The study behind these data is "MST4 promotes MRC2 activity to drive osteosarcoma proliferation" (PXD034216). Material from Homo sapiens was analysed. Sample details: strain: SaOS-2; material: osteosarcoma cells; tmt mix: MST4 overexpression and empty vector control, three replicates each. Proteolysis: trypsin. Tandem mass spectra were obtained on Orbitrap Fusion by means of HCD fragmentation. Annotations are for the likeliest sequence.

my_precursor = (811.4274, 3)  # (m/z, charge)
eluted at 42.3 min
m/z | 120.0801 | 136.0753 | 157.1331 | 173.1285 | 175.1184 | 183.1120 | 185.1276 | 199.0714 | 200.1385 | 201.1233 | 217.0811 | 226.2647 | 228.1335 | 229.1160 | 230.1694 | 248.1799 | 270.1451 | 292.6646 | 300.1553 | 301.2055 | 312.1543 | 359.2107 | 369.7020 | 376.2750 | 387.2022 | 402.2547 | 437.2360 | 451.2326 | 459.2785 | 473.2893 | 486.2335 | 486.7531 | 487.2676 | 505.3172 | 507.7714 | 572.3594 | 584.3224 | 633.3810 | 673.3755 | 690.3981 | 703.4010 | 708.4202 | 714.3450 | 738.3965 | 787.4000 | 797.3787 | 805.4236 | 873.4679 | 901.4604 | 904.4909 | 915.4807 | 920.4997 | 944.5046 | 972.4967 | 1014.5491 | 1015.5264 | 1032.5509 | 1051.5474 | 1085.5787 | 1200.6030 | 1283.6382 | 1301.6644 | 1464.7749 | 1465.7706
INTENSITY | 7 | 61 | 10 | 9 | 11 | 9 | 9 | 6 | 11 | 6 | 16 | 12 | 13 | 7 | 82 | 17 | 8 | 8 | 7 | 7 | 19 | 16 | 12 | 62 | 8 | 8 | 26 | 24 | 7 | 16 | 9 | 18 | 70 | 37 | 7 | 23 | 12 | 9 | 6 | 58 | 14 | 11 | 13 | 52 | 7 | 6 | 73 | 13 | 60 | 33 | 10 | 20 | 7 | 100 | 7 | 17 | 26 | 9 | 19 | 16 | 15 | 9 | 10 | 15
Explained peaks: 376.2750: y1+ +K(+229.16), 505.3172: y2+ +E, 633.3810: y3+ +Q, 690.3981: y4+ +G, 805.4236: y5+ +N(+0.98), 904.4909: y6+ +V, 1032.5509: y7+ +Q, 359.2107: b1+ +(+229.16)-E, 487.2676: b2+ +Q, 584.3224: b3+ +P, 738.3965: b5+ +PG, 901.4604: b6+ +Y, 972.4967: b7+ +A, 1085.5787: b8+ +I, 1200.6030: b9+ +D, 1301.6644: b10+ +T, 673.3755: y4-NH3+, 1015.5264: y7-NH3+, 507.7714: y7-H2O++, 1283.6382: b10-H2O+, 459.2785: a2+, 873.4679: a6+, 944.5046: a7+, 157.1331: internal AI-CO, 173.1285: internal TV-CO, 183.1120: internal TV-H2O, 185.1276: internal AI, 199.0714: internal DT-H2O, 200.1385: internal VQ-CO, 201.1233: internal TV, 217.0811: internal DT, 228.1335: internal VQ, 229.1160: internal ID, 300.1553: internal AID, 486.2335: internal PPGYA, 136.0753: imm. Y, 230.1694: intact tag
Leading candidate: (+229.16)-EQPPGYAIDTVQVN(+0.98)GQEK(+229.16) (99%)
Formula: C101[13C]8H172N24[15N]2O36; Theoretical neutral mass: 2431.2637 Da; Mass error: -1.4 ppm; Explained intensity: 74%; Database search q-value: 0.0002; Taxon: Homo sapiens; Residues the ladder does not order: P4-G5